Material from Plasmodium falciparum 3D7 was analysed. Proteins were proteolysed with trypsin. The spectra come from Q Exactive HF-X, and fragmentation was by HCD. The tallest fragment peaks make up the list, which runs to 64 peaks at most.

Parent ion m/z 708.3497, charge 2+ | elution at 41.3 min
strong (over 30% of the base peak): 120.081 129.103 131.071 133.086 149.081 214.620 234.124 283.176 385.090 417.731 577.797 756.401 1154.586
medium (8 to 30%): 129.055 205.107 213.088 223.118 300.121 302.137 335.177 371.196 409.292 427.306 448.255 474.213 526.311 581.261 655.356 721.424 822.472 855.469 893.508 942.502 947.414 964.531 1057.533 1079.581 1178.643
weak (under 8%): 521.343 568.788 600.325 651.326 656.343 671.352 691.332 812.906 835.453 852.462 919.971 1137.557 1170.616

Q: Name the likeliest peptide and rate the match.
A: NFPDSVTETHLR
How sure: 0.99

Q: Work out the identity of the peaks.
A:
120.081 → imm(F)
234.124 → a2
300.121 → int. PDS
302.137 → int. DSV
526.311 → y4
568.788 → y10-H2O^2
577.797 → y10^2
651.326 → y11^2
655.356 → y5
756.401 → y6
855.469 → y7
942.502 → y8
1057.533 → y9
1137.557 → y10-NH3
1154.586 → y10

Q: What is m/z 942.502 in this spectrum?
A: For m/z 942.502, the assignment is y8: the last 8 residues (SVTETHLR), charge 1+.

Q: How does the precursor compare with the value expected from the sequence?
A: Taking 708.3493 as the calculated m/z, the error equals +0.5 ppm.

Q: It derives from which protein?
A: Polyadenylate-binding protein (PF3D7_1224300, Q8I5H4), residues 199 to 210.